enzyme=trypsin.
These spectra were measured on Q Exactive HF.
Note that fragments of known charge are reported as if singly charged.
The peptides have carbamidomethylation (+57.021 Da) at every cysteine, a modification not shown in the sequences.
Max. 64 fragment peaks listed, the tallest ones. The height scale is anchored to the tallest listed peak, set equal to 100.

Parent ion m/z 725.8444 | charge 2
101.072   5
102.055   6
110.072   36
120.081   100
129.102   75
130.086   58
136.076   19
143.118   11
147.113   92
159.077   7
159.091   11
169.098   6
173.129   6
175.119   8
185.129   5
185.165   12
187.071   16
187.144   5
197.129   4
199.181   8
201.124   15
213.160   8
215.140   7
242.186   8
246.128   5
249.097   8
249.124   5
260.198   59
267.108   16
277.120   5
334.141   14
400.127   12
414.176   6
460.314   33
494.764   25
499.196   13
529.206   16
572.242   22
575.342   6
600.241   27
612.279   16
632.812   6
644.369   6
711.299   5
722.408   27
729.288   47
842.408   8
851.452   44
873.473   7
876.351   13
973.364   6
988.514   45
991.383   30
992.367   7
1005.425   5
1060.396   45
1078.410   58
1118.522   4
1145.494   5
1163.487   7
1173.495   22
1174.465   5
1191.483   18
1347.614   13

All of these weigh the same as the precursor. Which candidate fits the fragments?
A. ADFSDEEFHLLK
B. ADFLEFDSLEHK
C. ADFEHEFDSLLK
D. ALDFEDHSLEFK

Option C: ADFEHEFDSLLK. b and y ions matched: 7 for A, 4 for B, 17 for C and 2 for D.

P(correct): 0.99
Fragment matches: 147.11 y1, 260.20 y2, 460.31 y4, 575.34 y5, 722.41 y6, 851.45 y7, 988.51 y8, 494.76 y8++, 632.81 y10++, 187.07 b2, 334.14 b3, 600.24 b5, 729.29 b6, 876.35 b7, 991.38 b8, 1078.41 b9, 1191.48 b10, 129.10 y1-H2O, 130.09 y1-NH3, 242.19 y2-H2O, 973.36 b8-H2O, 1060.40 b9-H2O, 1173.50 b10-H2O, 159.08 a2, 173.13 int(SL-CO), 201.12 int(SL), 249.10 int(EH-H2O), 249.12 int(FE-CO), 267.11 int(EH), 277.12 int(FE), 414.18 int(FEH), 529.21 int(DFEH), 102.06 imm E, 110.07 imm H, 120.08 imm F